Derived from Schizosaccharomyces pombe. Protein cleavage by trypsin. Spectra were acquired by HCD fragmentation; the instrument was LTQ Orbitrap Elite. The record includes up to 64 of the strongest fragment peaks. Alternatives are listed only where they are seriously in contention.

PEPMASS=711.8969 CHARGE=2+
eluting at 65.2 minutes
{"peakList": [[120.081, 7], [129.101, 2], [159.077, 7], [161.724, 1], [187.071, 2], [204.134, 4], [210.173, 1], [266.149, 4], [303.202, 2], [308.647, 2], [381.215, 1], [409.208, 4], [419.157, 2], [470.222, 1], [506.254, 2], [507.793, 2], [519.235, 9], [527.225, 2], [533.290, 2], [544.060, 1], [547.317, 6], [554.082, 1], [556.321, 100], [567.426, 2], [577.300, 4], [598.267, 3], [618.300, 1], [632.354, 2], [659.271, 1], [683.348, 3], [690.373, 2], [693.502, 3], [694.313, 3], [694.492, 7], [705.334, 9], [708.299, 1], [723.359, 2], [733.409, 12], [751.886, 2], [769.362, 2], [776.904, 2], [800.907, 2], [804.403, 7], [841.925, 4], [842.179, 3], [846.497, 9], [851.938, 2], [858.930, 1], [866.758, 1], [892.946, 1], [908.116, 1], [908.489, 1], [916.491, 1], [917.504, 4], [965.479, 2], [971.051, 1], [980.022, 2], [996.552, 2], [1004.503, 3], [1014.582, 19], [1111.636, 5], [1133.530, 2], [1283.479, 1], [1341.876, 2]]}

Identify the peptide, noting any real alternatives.
[-17.0265]-QSLPPALTVTEVGK [0.99]

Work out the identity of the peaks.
[(204.134, "y2"), (303.202, "y3"), (533.290, "y5"), (632.354, "y6"), (733.409, "y7"), (846.497, "y8"), (1014.582, "y10"), (507.793, "y10^2"), (1111.636, "y11"), (556.321, "y11^2"), (409.208, "b4"), (506.254, "b5"), (577.300, "b6"), (690.373, "b7"), (129.101, "y1-H2O"), (547.317, "y11-H2O^2"), (381.215, "a4"), (266.149, "PPA internal")]

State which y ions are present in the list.
y2, y3, y5, y6, y7, y8, y10 and y11.